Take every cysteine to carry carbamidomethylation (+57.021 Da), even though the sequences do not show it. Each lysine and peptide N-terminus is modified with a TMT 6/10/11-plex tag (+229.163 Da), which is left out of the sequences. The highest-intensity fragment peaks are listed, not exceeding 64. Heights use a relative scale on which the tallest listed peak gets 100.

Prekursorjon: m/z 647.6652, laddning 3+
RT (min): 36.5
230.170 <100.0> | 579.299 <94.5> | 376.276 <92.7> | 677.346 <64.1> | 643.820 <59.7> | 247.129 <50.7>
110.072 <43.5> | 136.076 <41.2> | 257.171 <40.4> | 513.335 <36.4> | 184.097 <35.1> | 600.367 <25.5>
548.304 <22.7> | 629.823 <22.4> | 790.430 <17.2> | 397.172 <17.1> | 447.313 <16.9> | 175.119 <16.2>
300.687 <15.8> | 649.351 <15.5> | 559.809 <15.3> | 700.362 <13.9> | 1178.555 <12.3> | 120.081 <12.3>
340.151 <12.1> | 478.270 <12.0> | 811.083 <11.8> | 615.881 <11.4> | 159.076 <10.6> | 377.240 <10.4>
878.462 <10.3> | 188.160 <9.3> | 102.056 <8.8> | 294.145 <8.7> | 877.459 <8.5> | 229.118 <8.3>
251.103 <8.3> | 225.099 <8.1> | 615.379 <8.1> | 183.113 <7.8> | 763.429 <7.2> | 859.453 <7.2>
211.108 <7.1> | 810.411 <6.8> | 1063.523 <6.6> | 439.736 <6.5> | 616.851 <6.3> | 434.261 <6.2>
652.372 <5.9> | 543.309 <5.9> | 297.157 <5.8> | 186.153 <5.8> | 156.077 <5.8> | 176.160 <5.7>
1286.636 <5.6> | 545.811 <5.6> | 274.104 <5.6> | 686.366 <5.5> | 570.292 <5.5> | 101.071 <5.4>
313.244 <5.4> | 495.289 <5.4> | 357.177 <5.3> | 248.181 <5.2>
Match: FGNELSADDYSHK (0.99)
Modifications: only the fixed ones
Monoisotopic mass: 1939.9682 Da
Error: +2.9 ppm
Species: Mus musculus
Annotation:
230.170	tag ion
376.276	y1
677.346	b4
110.072	Imm-H
136.076	Imm-Y
257.171	y2^2
513.335	y2
600.367	y3
548.304	b3
790.430	b5
300.687	y3^2
649.351	a4
1178.555	b9
120.081	Imm-F
159.076	internal SA
377.240	b1
878.462	y5
102.056	Imm-E
877.459	b6
251.103	internal YS
225.099	internal SH
763.429	y4
859.453	b6-18
1063.523	b8
439.736	y5^2
434.261	b2
274.104	internal SAD
357.177	internal NEL

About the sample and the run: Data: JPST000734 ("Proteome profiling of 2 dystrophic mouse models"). The sample is from Mus musculus. The sample: strain: C57BL/6 background; material: tibialis anterior muscle; health: mixed: healthy and Duchenne muscular dystrophy models; time: 80 weeks of age; multiplexed genotypes: wild type, mdx, mdx52 (3 mice each); fraction: IEF fraction 46. The enzyme used for digestion was trypsin. The peptide ions were fragmented by HCD; the mass spectrometer was Q Exactive.